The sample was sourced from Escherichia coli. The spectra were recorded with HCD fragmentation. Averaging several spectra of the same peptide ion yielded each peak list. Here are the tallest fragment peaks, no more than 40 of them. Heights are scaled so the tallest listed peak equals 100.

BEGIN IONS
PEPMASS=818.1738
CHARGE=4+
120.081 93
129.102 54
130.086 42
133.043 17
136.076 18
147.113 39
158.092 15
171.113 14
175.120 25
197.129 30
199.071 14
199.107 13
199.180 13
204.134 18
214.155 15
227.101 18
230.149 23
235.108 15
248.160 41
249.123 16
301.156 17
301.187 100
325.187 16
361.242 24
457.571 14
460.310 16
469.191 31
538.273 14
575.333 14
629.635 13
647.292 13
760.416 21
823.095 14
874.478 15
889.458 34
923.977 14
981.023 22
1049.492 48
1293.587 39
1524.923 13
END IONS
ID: KGTHNPNFVRKPDAALVDFLC[+57.0215]ENADVITK (strong)
PTMs: carbamidomethylation on C21
Theoretical neutral mass: 3268.6663 Da
Backbone bonds with an ion: 10 of 28
Protein: N-acetylglucosamine-6-phosphate deacetylase (nagA, P0AF18)
Location: 140-168
Stretches of unproven order: K1-N5, P6-D18, F19-L20, N23-A24
Assigned peaks:
- 120.081: Imm-F
- 129.102: y1-18
- 130.086: y1-17
- 133.043: Imm-C(cam)
- 147.113: y1
- 230.149: y2-18
- 248.160: y2
- 361.242: y3
- 460.310: y4
- 538.273: b5
- 575.333: y5
- 760.416: y7
- 889.458: y8
- 981.023: b18^2
- 1049.492: y9